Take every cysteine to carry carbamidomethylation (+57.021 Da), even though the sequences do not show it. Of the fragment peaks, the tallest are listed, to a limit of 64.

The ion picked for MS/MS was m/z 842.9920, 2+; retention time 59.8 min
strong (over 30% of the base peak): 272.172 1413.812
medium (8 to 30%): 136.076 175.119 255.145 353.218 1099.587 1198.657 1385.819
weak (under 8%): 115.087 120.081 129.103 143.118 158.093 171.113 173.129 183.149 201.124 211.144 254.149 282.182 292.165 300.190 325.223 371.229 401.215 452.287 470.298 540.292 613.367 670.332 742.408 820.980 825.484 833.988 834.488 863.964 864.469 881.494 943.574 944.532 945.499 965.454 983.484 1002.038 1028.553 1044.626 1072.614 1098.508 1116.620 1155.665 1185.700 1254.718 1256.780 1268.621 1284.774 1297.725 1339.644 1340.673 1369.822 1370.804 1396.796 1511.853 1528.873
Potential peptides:
#1 GLTVVVAFRELVEPR (confidence 0.99)
PTMs: none
Calculated mass: 1683.9672 Da
Explained intensity: 79%
Bond coverage: 10 of 14
Protein: Farnesyl pyrophosphate synthase (FDPS, P14324)
Protein positions: 127-141
Measured neutral mass: 1683.969 Da
Annotation: 272.172 y2, 1413.812 b13, 175.119 y1, 1099.587 y9-17, 255.145 y2-17, 1385.819 a13, 1198.657 y10-17, 353.218 b4-18, 613.367 y5, 1297.725 y11-17, 254.149 b3-18, 1284.774 b12, 1028.553 y8-17, 834.488 precursor-18^2 iso1, 371.229 b4, 1072.614 b10, 833.988 precursor-18^2, 120.081 imm F, 282.182 int(TVV-18), 470.298 b5, 742.408 y6, 452.287 b5-18, 143.118 a2, 1185.700 b11, 171.113 b2, 401.215 y3, 1396.796 b13-17, 1044.626 a10, 158.093 y1-17, 173.129 int(TV-28), 1256.780 a12, 943.574 b9, 300.190 int(TVV), 1116.620 y9, 201.124 int(TV)

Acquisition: The sample derives from Homo sapiens. Digestion protease: trypsin. Method used for fragmentation: HCD.